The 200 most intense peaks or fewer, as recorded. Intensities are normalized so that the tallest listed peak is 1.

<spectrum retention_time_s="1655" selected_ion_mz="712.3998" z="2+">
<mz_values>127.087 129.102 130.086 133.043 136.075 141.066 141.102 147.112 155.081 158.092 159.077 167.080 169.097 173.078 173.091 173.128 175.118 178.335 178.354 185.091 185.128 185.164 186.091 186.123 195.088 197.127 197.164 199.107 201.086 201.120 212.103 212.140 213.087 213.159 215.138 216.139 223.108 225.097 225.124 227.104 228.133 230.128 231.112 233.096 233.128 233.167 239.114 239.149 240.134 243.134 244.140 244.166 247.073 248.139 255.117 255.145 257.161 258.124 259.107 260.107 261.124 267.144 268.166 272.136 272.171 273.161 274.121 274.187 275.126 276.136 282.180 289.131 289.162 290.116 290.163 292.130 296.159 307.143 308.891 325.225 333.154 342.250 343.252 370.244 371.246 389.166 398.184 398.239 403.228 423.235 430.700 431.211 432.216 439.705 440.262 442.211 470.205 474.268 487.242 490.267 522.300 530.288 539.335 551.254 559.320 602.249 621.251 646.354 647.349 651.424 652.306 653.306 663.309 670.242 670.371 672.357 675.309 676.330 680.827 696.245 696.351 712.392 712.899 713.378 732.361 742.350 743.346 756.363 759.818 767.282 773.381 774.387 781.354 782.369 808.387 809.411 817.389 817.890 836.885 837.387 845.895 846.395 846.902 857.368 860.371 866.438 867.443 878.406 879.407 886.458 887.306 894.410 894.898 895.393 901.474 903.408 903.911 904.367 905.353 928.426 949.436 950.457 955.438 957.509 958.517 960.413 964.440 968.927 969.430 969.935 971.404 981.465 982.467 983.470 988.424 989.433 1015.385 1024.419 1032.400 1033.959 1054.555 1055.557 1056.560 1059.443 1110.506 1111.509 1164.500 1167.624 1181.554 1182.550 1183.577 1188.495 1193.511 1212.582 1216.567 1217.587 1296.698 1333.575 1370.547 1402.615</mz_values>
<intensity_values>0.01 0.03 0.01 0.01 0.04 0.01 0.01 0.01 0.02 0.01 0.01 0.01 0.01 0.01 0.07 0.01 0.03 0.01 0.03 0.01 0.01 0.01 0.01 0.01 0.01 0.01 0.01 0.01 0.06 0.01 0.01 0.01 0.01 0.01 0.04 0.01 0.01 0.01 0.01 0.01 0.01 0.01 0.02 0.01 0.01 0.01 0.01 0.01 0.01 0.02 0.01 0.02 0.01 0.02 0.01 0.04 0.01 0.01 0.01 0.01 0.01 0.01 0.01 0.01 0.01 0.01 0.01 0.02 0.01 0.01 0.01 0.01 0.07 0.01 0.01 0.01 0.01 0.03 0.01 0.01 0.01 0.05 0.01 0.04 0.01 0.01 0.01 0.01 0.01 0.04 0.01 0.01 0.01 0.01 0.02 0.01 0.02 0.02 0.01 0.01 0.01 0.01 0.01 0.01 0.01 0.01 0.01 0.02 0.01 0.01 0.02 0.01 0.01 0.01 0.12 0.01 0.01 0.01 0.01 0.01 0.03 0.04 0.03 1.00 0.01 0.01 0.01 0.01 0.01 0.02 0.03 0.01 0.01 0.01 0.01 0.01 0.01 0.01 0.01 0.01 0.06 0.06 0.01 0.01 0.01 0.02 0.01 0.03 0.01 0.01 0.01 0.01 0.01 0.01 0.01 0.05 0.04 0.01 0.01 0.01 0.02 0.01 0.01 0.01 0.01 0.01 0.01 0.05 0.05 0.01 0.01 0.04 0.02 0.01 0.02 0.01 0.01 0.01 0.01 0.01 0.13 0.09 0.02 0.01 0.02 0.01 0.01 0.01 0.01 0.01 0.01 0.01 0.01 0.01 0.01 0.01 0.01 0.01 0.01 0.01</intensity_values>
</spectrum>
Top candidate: KGAIPALPSDAEVR
Reliability: near certain
Error: +1.4 ppm; Cleavages seen: 11 of 13; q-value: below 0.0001; Source protein: Probable fructokinase-1 (At2g31390, Q9SID0); Species: Arabidopsis thaliana
Peak identities: 158.092 = y1-NH3, 169.097 = b2-NH3, 175.118 = y1, 186.123 = b2, 239.149 = b3-H2O, 240.134 = b3-NH3, 257.161 = b3, 274.187 = y2, 342.250 = a4, 343.252 = a4 13C, 370.244 = b4, 371.246 = b4 13C, 403.228 = y3, 474.268 = y4, 651.424 = b7, 676.330 = y6, 756.363 = y7-NH3, 773.381 = y7, 774.387 = y7 13C, 886.458 = y8, 957.509 = y9, 958.517 = y9 13C, 1054.555 = y10, 1055.557 = y10 13C, 1056.560 = y10 13C2, 1167.624 = y11
Likely interfering peptide: AEMDGGNLREDAPETFDNR, 3+, precursor 712.98. Ions: 201.086 = b2, 289.162 = y2, 551.254 = y4, 652.306 = y5, 878.406 = y7, 949.436 = y8, 1188.495 = b11, 1193.511 = y10

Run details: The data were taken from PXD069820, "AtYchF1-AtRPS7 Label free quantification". The sample originates from Arabidopsis thaliana. Recorded for this sample: material: whole seedlings; time: 11 days old. Digest: trypsin. MS/MS on Orbitrap Fusion Lumos, fragmentation by HCD.